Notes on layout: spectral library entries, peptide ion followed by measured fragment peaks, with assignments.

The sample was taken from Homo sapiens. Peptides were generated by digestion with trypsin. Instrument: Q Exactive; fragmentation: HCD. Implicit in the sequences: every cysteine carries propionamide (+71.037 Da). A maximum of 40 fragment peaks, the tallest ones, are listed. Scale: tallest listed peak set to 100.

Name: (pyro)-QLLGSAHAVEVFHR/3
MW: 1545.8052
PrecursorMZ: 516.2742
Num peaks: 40
110.071 9 H immonium
120.081 5 F immonium
129.066 3
136.076 3
175.119 21 y1
196.144 9
197.128 13 a2
199.180 3
201.123 7
209.103 4
214.155 7
224.139 4
225.123 4 b2
227.175 5
242.149 2
271.176 8
288.203 3
312.179 2 y2
325.159 2
352.198 2
353.187 4
385.717 2
424.195 3
459.246 5 y3
474.283 3
497.347 3
497.766 6 y8^2
506.291 7
514.371 100
558.314 4 y4
561.313 11
596.303 2 y11-H2O^2
605.310 9 y11^2
660.382 9
662.358 2
687.357 5 y5
771.416 3
786.424 7 y6
788.440 15
857.462 9 y7
ID confidence: 99%

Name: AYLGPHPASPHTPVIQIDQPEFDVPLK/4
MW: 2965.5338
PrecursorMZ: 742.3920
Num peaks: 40
207.112 33 a2
227.114 16
228.135 24
229.118 19 internal-ID
235.105 17 b2
242.150 19 internal-IQ
244.093 17 internal-DQ
244.166 31
357.249 93 y3
385.182 42
438.271 16 internal-PVIQ
456.320 28 y4
472.759 37 y8^2
484.251 56 b5-H2O
489.197 32 internal-PEFD
583.320 40
588.265 22 internal-PEFDV
615.307 33 b12^2
639.326 21 b6
664.342 17
713.368 59 b14^2
718.417 38 y6
744.421 16
769.402 45
769.911 54 b15^2
770.410 57 b15^2 iso1
809.456 19
833.939 56 b16^2
847.473 16
854.481 16
878.436 22
880.440 16
896.287 18
944.511 100 y8
947.993 21 b18^2
991.350 16
1009.380 22
1055.541 22 y9-NH3
1128.571 19
1229.607 35 b12
ID confidence: 99%